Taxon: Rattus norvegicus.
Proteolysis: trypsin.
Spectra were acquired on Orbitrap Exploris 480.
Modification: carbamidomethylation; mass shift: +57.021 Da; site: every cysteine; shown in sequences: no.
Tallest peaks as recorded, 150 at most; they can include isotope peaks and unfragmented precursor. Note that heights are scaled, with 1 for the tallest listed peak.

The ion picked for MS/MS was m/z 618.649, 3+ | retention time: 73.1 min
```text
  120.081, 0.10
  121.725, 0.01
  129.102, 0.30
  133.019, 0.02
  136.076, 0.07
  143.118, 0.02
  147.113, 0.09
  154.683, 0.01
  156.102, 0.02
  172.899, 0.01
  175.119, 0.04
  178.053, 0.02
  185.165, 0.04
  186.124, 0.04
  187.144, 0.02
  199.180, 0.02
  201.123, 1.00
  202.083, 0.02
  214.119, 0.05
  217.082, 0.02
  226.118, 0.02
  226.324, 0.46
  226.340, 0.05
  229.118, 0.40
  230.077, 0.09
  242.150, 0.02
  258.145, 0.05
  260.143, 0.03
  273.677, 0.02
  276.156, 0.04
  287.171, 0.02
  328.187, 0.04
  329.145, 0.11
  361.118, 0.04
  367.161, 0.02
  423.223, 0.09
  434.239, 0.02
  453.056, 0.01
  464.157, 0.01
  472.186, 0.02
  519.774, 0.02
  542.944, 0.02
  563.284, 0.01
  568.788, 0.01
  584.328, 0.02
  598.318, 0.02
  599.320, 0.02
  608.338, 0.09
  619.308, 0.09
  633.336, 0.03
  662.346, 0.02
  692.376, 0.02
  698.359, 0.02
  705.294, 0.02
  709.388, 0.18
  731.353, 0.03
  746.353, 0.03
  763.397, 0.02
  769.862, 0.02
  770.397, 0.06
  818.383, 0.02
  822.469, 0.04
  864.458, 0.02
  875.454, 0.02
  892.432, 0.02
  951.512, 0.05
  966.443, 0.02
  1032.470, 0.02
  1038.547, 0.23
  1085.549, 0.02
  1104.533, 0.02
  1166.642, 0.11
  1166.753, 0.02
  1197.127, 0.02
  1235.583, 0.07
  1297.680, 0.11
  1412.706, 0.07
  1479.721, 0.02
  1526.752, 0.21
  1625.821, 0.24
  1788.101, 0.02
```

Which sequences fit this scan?
DLVNDMKSELTGKFEK [confident]

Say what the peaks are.
| m/z | ion |
|---|---|
| 120.081 | imm F |
| 129.102 | y_1-H2O |
| 147.113 | y_1 |
| 186.124 | int(GK) |
| 201.123 | a_2 |
| 202.083 | int(ND-CO) |
| 214.119 | int(VN) |
| 217.082 | int(SE) |
| 229.118 | b_2 |
| 230.077 | int(ND) |
| 258.145 | y_2-H2O |
| 260.143 | int(MK) |
| 276.156 | y_2 |
| 287.171 | int(TGK) |
| 328.187 | b_3 |
| 329.145 | int(VND) |
| 361.118 | int(NDM) |
| 423.223 | y_3 |
| 434.239 | int(TGKF) |
| 519.774 | y_9 2+ |
| 608.338 | y_5 |
| 709.388 | y_6 |
| 822.469 | y_7 |
| 951.512 | y_8 |
| 1032.470 | b_9 |
| 1038.547 | y_9 |
| 1166.642 | y_10 |
| 1297.680 | y_11 |
| 1412.706 | y_12 |
| 1526.752 | y_13 |
| 1625.821 | y_14 |

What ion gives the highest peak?
The peak at m/z 201.123 is assigned to a_2, which represents the first 2 residues (DL), charge 1+, minus CO.

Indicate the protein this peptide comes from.
Annexin A5 (Anxa5, P14668), residues 62 to 77.

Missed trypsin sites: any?
Total missed: 2 (after K7 and K13).

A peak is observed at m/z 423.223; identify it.
At m/z 423.223: y_3, corresponding to the last 3 residues (FEK), charge 1+.